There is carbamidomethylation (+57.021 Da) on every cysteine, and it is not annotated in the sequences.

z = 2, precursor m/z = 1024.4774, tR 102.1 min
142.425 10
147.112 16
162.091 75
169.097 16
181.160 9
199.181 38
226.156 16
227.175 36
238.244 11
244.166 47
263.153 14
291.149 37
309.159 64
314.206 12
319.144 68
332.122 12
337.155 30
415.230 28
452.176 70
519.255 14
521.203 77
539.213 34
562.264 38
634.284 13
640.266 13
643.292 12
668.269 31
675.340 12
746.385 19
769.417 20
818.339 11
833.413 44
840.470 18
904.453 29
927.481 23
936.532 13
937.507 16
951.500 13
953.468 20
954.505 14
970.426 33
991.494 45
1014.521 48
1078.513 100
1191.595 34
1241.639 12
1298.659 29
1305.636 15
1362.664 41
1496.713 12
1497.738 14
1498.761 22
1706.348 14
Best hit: [Acetyl]-FFDSFGNLSSASAIM[Oxidation]GNPK - highly likely, 85%
Monoisotopic mass: 2046.9357 Da | Mass error: +2.2 ppm | Explained intensity: 73% | Backbone bonds with an ion: 16 of 18 | Neutral mass: 2046.940 Da | Order not fixed by the main ion series: F1-F2, G16-N17
Matched peaks:
m/z 147.112: y(1)
m/z 244.166: y(2)
m/z 415.230: y(4)
m/z 562.264: y(5)
m/z 675.340: y(6)
m/z 746.385: y(7)
m/z 833.413: y(8)
m/z 904.453: y(9)
m/z 991.494: y(10)
m/z 1078.513: y(11)
m/z 1191.595: y(12)
m/z 1305.636: y(13)
m/z 1362.664: y(14)
m/z 337.155: b(2)
m/z 452.176: b(3)
m/z 539.213: b(4)
m/z 970.426: b(8)
m/z 226.156: y(2)-H2O
m/z 769.417: y(8)-CH4SO
m/z 927.481: y(10)-CH4SO
m/z 1014.521: y(11)-CH4SO
m/z 1241.639: y(13)-CH4SO
m/z 1298.659: y(14)-CH4SO
m/z 319.144: b(2)-H2O
m/z 521.203: b(4)-H2O
m/z 668.269: b(5)-H2O
m/z 162.091: a(1)
m/z 309.159: a(2)

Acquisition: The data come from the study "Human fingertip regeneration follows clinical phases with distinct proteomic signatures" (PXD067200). Material from Homo sapiens was analysed. Human fingertip amputations were treated with a silicone finger cap with a reservoir from which wound fluid was collected at regular intervals during regeneration. Wound fluid proteomes were profiled by gel-based LC-MS/MS to characterize four clinically defined regeneration phases (coagulation, hypergranulation, proliferation, epithelialization). Each wound fluid sample was separated on a gel and cut into several regions that were measured separately. Conditions of this sample: material: wound fluid; clinical group: fingertip amputation wound; treatment: silicone finger cap. Cleaved with trypsin. The measurements were made on Q Exactive HF.